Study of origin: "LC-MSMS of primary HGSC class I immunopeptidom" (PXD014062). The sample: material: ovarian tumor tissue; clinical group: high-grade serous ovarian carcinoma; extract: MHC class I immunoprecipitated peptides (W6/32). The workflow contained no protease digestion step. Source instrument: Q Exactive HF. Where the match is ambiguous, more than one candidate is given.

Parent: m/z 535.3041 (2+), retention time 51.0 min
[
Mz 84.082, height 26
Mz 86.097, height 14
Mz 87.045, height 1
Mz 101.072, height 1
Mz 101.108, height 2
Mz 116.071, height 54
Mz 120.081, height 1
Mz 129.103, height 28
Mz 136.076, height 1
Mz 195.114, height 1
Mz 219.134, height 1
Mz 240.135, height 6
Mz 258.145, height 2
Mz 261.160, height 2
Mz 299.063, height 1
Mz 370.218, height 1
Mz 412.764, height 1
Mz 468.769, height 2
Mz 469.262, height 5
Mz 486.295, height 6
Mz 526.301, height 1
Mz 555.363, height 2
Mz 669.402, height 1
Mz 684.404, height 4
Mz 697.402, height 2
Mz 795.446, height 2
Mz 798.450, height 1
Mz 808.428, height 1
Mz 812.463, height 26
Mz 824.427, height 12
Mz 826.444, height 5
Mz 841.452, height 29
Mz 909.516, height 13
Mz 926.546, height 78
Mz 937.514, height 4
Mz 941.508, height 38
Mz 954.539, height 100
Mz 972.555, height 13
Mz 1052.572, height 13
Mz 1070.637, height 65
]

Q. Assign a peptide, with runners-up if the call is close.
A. KEQERLGIP - 99%

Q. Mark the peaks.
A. y1 (116.07) | y5 (555.36) | y6 (684.40) | y7 (812.46) | y8 (941.51) | b2 (258.15) | b7 (841.45) | b8 (954.54) | y7-NH3 (795.45) | b2-H2O (240.14) | b7-NH3 (824.43) | b8-NH3 (937.51) | b8-H2O(2+) (468.77) | b8-NH3(2+) (469.26) | a1 (101.11) | a8 (926.55) | parent-H2O(2+) (526.30) | imm. K-NH3 (84.08) | imm. L/I (86.10) | imm. Q (101.07)